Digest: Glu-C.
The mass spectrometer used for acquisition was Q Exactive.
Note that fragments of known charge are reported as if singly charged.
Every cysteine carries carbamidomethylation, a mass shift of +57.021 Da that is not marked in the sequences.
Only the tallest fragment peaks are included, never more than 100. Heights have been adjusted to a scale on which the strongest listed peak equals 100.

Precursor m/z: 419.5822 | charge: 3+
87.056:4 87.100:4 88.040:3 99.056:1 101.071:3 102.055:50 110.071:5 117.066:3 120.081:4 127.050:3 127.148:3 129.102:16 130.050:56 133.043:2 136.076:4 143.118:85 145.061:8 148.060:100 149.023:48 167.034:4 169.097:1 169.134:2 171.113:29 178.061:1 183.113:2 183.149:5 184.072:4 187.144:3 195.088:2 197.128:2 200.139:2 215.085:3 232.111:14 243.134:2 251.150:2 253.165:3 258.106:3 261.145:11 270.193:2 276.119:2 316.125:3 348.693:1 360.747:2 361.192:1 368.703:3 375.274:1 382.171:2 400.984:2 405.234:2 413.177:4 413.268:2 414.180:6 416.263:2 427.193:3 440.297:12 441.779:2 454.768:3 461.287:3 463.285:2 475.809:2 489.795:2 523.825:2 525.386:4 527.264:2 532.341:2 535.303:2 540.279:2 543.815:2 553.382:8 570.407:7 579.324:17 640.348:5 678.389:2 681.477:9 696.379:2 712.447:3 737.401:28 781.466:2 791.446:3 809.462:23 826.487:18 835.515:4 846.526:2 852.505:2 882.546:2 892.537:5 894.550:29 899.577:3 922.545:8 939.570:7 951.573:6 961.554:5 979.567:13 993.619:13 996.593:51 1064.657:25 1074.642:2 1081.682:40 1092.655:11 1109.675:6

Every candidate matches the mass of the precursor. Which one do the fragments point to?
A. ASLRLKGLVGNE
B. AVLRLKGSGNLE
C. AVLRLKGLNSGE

B: AVLRLKGSGNLE. Match counts for b and y ions: 2 for A, 12 for B and 7 for C.

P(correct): 99%
Fragment annotation: 87.056 = N immonium, 102.055 = E immonium, 117.066 = int. GS-CO, 127.050 = int. GS-H2O, 130.050 = y1-H2O, 143.118 = a2, 145.061 = int. GS, 148.060 = y1, 171.113 = b2, 243.134 = y2-H2O, 261.145 = y2, 270.193 = int. LR, 316.125 = int. GSGN, 360.747 = b7-H2O++, 413.268 = b8++, 440.297 = b4, 441.779 = b9++, 489.795 = b10-H2O++, 525.386 = a5, 535.303 = y10-NH3++, 543.815 = y10++, 553.382 = b5, 681.477 = b6, 882.546 = b9, 979.567 = b10-NH3, 996.593 = b10, 1081.682 = a11, 1092.655 = b11-NH3, 1109.675 = b11